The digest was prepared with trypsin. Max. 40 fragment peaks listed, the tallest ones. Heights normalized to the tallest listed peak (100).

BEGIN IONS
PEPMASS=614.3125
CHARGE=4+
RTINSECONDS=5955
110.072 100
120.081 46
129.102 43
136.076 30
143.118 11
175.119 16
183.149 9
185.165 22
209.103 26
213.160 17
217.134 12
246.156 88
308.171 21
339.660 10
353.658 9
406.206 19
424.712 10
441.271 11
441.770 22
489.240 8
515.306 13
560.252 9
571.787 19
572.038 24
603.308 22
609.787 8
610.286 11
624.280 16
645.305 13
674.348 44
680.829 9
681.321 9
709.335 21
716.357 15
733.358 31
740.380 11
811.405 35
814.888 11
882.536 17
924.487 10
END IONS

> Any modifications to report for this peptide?
Yes, carbamidomethylation on C6.

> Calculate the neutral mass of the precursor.
Neutral mass = 4 × (m/z − 1.00728) = 2453.221 Da.

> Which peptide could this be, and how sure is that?
1) VAHALC[Carbamidomethyl]SHVDQAQLLHALEDAR - 0.99

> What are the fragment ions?
110.072  immonium H
143.118  a2
175.119  y1
209.103  AH internal
246.156  y2
308.171  b3
406.206  y7++
571.787  y20++++
572.038  y20++++ 13C
603.308  y5
609.787  b11++
610.286  b11++ 13C
645.305  b12++
674.348  y6
709.335  b13++
716.357  y19+++
740.380  y13++
811.405  y7
924.487  y8